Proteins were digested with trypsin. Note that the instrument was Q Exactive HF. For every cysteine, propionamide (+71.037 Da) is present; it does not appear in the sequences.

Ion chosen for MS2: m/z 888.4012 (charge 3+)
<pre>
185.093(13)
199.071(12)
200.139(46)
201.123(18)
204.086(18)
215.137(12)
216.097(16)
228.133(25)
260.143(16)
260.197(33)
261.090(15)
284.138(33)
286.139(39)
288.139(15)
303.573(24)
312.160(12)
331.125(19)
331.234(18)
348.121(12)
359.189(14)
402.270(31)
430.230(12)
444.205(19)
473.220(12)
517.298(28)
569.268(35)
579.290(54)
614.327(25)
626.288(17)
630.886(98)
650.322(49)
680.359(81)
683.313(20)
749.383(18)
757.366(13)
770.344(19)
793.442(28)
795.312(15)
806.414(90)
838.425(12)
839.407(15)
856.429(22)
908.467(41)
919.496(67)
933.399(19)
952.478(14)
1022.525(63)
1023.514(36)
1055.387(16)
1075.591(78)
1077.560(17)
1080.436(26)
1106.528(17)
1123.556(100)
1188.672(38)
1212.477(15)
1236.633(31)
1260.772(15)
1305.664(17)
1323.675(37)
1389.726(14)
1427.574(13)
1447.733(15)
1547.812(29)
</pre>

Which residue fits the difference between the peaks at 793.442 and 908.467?
The step is 115.025; aspartate (D) has residue mass 115.027 and matches it.

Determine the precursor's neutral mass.
2662.182 Da, calculated as (m/z − 1.00728) × 3.

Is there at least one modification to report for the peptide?
Yes (oxidation on M10).

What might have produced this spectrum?
VADPWGGSYM[Oxidation]MESLTNDIYDAALK (85%); VADPWGGSYMM[Oxidation]ESLTNDIYDAALK (15%)

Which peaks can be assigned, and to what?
{"y2": 260.20, "y3": 331.23, "y4": 402.27, "y5": 517.30, "y6": 680.36, "y7": 793.44, "y8": 908.47, "y9": 1022.53, "y10": 1123.56, "y11": 1236.63, "y12": 1323.68, "b3": 286.14, "b5": 569.27, "b6": 626.29, "b7": 683.31, "b8": 770.34, "b9": 933.40, "b10": 1080.44, "b13": 1427.57, "y10-NH3": 1106.53, "y12-H2O": 1305.66, "internal-TND": 331.13, "internal-MES": 348.12, "internal-LTND": 444.21}